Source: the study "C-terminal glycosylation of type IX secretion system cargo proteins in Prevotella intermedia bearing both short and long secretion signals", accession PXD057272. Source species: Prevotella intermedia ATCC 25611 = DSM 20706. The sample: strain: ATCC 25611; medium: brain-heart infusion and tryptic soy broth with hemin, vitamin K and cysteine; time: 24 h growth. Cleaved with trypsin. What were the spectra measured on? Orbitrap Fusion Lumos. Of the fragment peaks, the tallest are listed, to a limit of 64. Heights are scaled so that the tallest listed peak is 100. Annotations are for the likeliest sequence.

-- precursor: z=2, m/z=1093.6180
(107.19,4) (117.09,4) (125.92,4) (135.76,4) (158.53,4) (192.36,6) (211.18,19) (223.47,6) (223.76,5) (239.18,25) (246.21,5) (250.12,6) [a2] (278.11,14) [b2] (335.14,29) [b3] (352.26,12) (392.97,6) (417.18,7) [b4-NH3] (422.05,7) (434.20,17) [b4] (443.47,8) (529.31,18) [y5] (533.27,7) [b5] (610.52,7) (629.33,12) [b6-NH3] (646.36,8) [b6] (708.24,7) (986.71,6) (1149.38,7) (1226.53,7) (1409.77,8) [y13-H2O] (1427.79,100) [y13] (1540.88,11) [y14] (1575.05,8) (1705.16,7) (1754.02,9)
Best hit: NYGVVLIPEGLIEFIPSIGR
Estimated probability: 90%
Formula: C103H164N24O28
Calculated monoisotopic mass: 2185.2147 Da
Matched intensity: 57%
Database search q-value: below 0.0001
Protein match: Pyrophosphate--fructose 6-phosphate 1-phosphotransferase (pfp, A0A2M8TLD3)
Location: 299-318
Taxon: Prevotella intermedia
Residues the ladder does not order: N1-Y2, P8-I15, P16-R20